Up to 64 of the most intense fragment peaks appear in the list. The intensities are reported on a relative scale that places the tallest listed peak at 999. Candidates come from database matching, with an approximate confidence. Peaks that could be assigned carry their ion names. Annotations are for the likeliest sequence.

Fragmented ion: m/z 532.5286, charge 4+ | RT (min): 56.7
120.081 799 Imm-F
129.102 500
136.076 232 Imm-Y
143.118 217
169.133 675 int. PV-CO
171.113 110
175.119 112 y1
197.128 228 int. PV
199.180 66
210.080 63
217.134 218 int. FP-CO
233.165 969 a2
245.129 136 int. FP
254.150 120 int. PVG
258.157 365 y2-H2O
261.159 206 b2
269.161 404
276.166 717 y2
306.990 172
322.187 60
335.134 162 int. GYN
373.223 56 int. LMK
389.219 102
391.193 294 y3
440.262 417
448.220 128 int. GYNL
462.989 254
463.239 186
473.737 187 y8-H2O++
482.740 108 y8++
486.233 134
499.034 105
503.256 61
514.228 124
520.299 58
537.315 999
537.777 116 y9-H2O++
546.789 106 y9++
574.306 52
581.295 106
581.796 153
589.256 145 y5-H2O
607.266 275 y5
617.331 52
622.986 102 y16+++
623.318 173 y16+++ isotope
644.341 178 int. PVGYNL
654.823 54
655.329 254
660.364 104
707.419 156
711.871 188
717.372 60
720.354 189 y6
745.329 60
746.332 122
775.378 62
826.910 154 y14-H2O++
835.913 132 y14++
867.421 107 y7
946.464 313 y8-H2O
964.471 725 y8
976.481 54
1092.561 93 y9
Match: LFPVGYNLMKPFLSEDTR - confident, 99%
Elemental formula: C99H151N23O27S
Precursor mass error: -0.8 ppm
From protein: SEC14-like protein 3 (SEC14L3, Q9UDX4)
Location: 197-214
Precursor neutral mass: 2126.085 Da
Order not fixed by the main ion series: L1-F2, P3-V4, G5-M9, S14-E15

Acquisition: The sample originates from Homo sapiens. Digest: trypsin. The fragments were produced by HCD.